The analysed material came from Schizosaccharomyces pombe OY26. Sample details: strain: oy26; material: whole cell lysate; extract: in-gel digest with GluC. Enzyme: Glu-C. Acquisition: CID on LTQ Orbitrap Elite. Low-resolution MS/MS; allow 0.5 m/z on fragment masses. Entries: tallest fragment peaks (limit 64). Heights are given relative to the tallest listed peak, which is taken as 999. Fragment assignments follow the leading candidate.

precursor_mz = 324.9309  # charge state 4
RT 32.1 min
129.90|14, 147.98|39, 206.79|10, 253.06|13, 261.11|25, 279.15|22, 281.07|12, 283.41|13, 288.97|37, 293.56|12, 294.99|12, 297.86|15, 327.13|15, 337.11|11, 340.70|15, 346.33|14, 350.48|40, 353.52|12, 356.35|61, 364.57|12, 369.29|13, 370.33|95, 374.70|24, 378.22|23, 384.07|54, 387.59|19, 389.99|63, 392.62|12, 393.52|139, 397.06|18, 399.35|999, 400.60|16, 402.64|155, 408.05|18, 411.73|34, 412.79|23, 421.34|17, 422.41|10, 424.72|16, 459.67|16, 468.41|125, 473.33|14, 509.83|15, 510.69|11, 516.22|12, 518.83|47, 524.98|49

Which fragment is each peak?
m/z 399.35: y10+++
m/z 393.52: b7++
m/z 370.33: y9+++
m/z 356.35: y6++
m/z 518.83: b9++
m/z 147.98: y1
m/z 261.11: y2

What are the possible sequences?
TSRIQAKNHLE
Certainty: firm, 99%